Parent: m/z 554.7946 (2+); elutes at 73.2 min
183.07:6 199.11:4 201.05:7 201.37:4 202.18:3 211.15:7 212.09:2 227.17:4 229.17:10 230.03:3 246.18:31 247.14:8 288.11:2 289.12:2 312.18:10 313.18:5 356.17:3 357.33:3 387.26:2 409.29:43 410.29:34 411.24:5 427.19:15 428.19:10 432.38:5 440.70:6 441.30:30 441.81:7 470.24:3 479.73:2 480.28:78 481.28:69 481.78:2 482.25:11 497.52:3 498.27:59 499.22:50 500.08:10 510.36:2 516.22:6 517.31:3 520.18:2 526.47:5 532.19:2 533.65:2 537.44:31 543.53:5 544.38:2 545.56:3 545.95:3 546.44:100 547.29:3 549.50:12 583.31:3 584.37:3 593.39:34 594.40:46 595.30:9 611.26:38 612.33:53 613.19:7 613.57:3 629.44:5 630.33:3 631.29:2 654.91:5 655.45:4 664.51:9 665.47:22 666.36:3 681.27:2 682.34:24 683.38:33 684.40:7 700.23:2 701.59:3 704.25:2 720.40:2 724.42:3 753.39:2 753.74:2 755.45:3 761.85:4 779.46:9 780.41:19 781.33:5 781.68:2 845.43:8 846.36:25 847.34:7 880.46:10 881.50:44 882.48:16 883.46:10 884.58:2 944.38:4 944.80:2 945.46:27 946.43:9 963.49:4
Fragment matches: y2 at 246.18; y3 at 409.29; y4 at 480.28; y5 at 593.39; y6 at 664.51; y7 at 779.46; y8 at 880.46; b2 at 229.17; b5 at 516.22; b6 at 629.44; b7 at 700.23; b2-18 at 211.15; b3-18 at 312.18; b4-18 at 427.19; b5-18 at 498.27; b6-18 at 611.26; b7-18 at 682.34; b8-18 at 845.43; a2 at 201.05; b5+i at 517.31
Peptide call: EVTDALAYVK
Reliability: 99%
Modifications: none
Precursor error: -5.9 ppm
Matched intensity: 32%
Cleavages seen: 7 of 9
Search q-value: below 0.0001
From protein: Uncharacterized protein (AB1Y20_009044, A0AB34JZM0)
Species: Prymnesium parvum
Order not shown by the fragments: E1-V2, V9-K10

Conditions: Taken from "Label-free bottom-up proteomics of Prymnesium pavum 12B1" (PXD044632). Source species: Prymnesium parvum. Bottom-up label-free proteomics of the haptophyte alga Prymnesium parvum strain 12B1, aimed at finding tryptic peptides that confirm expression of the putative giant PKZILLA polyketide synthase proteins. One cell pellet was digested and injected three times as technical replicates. Sample details: strain: 12B1; material: lyophilized cell pellet; extract: tryptic peptides (urea/SDS lysate). Cleavage enzyme: trypsin. The peptide ions were fragmented by CID; the mass spectrometer was Orbitrap Fusion. MS2 resolution: low (0.5 m/z tolerance).